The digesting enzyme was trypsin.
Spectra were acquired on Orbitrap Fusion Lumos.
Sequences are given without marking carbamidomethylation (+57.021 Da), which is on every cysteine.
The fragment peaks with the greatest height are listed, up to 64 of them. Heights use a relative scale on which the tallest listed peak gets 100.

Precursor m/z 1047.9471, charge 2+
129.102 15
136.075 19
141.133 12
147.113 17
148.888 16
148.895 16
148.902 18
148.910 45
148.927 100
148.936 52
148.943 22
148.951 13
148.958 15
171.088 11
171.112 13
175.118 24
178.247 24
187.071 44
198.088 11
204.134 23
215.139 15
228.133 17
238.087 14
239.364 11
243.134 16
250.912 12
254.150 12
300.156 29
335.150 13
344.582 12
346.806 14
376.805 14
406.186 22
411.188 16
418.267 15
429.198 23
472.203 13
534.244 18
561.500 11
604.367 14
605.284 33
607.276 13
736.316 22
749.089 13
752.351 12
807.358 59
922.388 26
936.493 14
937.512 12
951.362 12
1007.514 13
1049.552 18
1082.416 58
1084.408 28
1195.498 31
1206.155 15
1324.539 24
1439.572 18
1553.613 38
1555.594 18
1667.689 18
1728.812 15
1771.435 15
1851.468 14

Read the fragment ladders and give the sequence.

The precursor has m/z 1047.9471 and charge 2+, which gives a neutral mass of 2093.880 Da.

Reading from the C-terminal end, the y series starts at water plus a proton (19.018):
y1 175.118: +156.100 = R
y2 335.150: +160.032 = C(+57.02)
y3 406.186: +71.036 = A
y4 534.244: +128.058 = Q
y5 605.284: +71.040 = A
y6 736.316: +131.032 = M
y7 807.358: +71.042 = A
y8 922.388: +115.030 = D
y9 1082.416: +160.028 = C(+57.02)
y10 1195.498: +113.082 = L/I
y11 1324.539: +129.041 = E
y12 1439.572: +115.033 = D
y13 1553.613: +114.041 = N
What is left from the last y ion to MH+: 541.27 = a gap, left open

b-ion ladder, read starting at the N-terminus, from a single proton (1.007):
b2 243.134: +242.127 = a gap consistent with E + L/I, or K + N
b3 300.156: +57.022 = G
b4 429.198: +129.042 = E

Given the precursor mass, the b ion at 429.198 and the y ion at 1553.613 break bonds that are 113.08 apart: L/I

Putting the steps together: [242.127 Da]GELNDELCDAMAQACR. This is not a full sequence. Read L as L or I.

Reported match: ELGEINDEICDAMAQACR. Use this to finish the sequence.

EL weighs 242.127, for the gap of 242.127.
The peptide's calculated mass is 2093.882 Da.

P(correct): 99%
Peak identities: y1 175.12; y2 335.15; y3 406.19; y4 534.24; y5 605.28; y6 736.32; y7 807.36; y8 922.39; y9 1082.42; y10 1195.50; y11 1324.54; y12 1439.57; y13 1553.61; b2 243.13; b3 300.16; b4 429.20; b4-H2O 411.19; a2 215.14; EIND internal 472.20